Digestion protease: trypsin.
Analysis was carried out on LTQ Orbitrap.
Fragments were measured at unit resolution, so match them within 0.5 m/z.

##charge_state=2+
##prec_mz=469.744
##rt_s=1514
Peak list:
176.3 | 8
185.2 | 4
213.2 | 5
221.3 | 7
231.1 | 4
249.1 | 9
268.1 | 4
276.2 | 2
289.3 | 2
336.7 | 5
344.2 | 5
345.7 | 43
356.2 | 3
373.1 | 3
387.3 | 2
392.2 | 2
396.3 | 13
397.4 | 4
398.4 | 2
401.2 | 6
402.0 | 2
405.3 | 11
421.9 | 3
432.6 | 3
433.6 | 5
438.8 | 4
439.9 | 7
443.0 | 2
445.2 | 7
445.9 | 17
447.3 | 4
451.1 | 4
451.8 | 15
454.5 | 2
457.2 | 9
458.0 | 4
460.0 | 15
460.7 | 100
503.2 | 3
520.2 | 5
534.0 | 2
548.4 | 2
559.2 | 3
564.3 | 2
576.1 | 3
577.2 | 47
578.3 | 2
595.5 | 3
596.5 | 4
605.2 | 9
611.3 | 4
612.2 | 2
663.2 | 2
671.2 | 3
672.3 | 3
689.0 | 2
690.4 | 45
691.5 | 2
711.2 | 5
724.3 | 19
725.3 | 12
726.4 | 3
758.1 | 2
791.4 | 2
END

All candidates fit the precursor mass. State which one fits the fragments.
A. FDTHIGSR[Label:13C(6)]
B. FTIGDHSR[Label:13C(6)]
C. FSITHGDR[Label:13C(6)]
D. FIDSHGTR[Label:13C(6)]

(B)
Matched fragment ions of the b and y series: 5 for A, 13 for B, 3 for C and 3 for D.

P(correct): 99%
Fragment matches: y2 (268.1), y3 (405.3), y4 (520.2), y5 (577.2), y6 (690.4), y6 2+ (345.7), y7 (791.4), y7 2+ (396.3), b2 (249.1), b6 (671.2), y4-NH3 (503.2), y5-H2O (559.2), b2-H2O (231.1), b3-H2O (344.2), b4-H2O (401.2), parent-H2O 2+ (460.7), y5 isotope (578.3), y6 isotope (691.5)